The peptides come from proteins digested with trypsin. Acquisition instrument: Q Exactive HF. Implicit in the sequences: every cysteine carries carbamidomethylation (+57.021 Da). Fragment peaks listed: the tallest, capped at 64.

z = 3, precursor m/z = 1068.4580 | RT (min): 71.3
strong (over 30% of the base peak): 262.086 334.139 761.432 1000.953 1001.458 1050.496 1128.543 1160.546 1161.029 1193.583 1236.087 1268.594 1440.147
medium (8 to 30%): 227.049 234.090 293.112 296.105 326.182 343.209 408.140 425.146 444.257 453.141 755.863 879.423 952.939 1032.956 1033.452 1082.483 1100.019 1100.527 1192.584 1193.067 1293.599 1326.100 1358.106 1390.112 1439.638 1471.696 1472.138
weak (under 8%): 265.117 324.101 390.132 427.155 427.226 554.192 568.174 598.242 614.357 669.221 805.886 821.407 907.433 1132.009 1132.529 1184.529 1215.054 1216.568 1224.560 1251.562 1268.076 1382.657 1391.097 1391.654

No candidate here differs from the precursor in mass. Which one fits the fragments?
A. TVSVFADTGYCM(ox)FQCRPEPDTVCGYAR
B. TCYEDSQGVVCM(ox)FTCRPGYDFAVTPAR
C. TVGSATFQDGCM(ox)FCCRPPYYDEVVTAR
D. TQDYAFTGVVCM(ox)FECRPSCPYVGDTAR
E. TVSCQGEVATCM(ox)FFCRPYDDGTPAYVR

Candidate B, TCYEDSQGVVCM(ox)FTCRPGYDFAVTPAR.

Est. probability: 99%
Identified fragments: 343.209 y3; 444.257 y4; 614.357 y6; 761.432 y7; 1193.583 y11; 805.886 y14++; 879.423 y15++; 952.939 y16++; 1032.956 y17++; 1082.483 y18++; 1132.009 y19++; 1160.546 y20++; 1224.560 y21++; 1268.076 y22++; 1390.112 y24++; 262.086 b2; 425.146 b3; 554.192 b4; 669.221 b5; 326.182 y3-NH3; 427.226 y4-NH3; 1000.953 y17-CH4SO++; 1050.496 y18-CH4SO++; 1100.019 y19-CH4SO++; 1236.087 y22-CH4SO++; 1358.106 y24-CH4SO++; 234.090 a2; 334.139 int(DFA); 408.140 int(YED); 453.141 int(CYE); 1001.458 y17-CH4SO++ isotope; 1033.452 y17++ isotope; 1100.527 y19-CH4SO++ isotope